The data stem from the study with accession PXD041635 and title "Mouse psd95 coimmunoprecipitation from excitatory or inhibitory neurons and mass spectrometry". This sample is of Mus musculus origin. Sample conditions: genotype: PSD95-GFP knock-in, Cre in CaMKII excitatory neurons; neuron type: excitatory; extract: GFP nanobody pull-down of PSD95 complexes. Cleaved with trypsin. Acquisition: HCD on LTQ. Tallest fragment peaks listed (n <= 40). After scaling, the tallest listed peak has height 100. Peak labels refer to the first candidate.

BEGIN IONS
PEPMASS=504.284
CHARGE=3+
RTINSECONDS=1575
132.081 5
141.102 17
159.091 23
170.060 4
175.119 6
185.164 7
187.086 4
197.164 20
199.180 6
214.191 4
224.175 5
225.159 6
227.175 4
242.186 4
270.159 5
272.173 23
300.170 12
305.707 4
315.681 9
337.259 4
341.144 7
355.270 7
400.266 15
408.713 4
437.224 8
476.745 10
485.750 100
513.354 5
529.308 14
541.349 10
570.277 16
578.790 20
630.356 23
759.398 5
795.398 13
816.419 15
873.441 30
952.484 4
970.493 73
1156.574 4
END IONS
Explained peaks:
485.750: y9++
970.493: y9+
873.441: y8+
159.091: imm W
630.356: y5+
272.173: y2+
578.790: y10++
570.277: y10-NH3++
816.419: y7+
400.266: y3+
529.308: y4+
300.170: int. IW
476.745: y9-H2O++
541.349: b4+
315.681: y5++
437.224: y8++
341.144: int. PGGE
355.270: b3+
175.119: y1+
199.180: int. II-CO
225.159: b2-NH3+
224.175: b2-H2O+
759.398: y6+
513.354: a4+
337.259: b3-H2O+
242.186: b2+
408.713: y7++
952.484: y9-H2O+
1156.574: y10+
214.191: a2+
227.175: int. II
Proposed peptide: KIIWPGGETEKPR
Confidence in the match: 99%
PTMs: none | Chemical formula: C69H111N19O19 | Calculated monoisotopic mass: 1509.8304 Da | Matched intensity: 86% | Cleavages seen: 11 of 12 | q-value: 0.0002 | Taxon: Mus musculus | Order not shown by the fragments: K1-I2